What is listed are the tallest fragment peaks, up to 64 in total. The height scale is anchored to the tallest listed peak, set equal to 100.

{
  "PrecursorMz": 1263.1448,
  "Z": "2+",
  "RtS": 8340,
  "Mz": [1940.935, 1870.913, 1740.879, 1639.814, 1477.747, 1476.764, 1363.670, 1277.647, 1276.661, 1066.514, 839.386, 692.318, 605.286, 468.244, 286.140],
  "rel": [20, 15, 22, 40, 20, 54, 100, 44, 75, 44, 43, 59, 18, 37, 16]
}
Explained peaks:
605.286  y6
692.318  y7 +S
839.386  y8 +F
1066.514  y10 +NL
1276.661  y12 +PI
1363.670  y13 +S
1476.764  y14 +I
1639.814  y15 +Y
1740.879  y16 +T
1940.935  y18 +AE
286.140  b3 +GDL
468.244  b5-H2O
Interpretation: GDLVTVAETYISPINLFSGTENGK
Confidence: fairly confident
Chemical formula: C112H177N27O39
Calculated mass: 2524.2697 Da
Backbone bonds with an ion: 11 of 23
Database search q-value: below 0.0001
Observed mass: 2524.275 Da

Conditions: Organism of origin: Streptococcus mutans serotype C. Sample details: material: cytoplasmic membrane; medium: Terleckyj defined medium; genotype: sfp deletion. The protease here was trypsin. Analysis was carried out on Q Exactive HF.